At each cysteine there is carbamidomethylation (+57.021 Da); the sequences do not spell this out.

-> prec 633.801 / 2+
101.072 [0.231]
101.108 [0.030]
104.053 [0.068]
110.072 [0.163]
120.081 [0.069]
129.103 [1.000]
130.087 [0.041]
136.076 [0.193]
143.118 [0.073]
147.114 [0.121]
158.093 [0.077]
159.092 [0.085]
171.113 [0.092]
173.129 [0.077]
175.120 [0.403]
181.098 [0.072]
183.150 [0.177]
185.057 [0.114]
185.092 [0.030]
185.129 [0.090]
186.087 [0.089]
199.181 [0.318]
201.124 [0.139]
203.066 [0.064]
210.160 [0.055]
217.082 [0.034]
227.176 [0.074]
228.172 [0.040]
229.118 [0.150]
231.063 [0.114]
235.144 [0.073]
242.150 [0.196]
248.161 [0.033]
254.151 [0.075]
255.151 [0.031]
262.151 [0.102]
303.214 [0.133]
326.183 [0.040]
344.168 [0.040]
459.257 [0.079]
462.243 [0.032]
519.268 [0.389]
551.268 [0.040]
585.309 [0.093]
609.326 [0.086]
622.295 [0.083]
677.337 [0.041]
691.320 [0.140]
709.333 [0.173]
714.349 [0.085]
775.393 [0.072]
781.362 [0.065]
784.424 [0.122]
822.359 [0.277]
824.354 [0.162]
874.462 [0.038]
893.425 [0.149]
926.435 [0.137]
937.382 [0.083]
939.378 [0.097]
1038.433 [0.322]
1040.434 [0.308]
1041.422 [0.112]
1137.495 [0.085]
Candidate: ILTDDSSSLCR - probable
Elemental formula: C50H87N15O21S
Monoisotopic mass: 1265.5922 Da
Matched intensity: 22%
Protein match: Ornithine decarboxylase (spe-1, P27121)
Location: 200-210
Labelled peaks:
- y1-NH3, 158.093
- y1, 175.120
- a2, 199.181
- b2, 227.176
- y5, 622.295
- y6-H2O, 691.320
- y6, 709.333
- y7, 824.354
- y8, 939.378
- y9, 1040.434
Probably co-isolated: KVTDMGDGTWR [z=2] - b2 228.172, y4 519.268, y7 822.359, y8 937.382, y9 1038.433, y10 1137.495

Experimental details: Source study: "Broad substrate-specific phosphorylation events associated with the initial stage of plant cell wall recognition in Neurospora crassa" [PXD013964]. Origin (species): Neurospora crassa. Conditions of this sample: strain: FGSC 2489; genotype: wild type; medium: Vogel's salts, pre-grown on 2% sucrose; treatment: D-xylose; dose: 2 mM; time: 2 minute. Cleavage enzyme: trypsin. MS instrument: Q Exactive.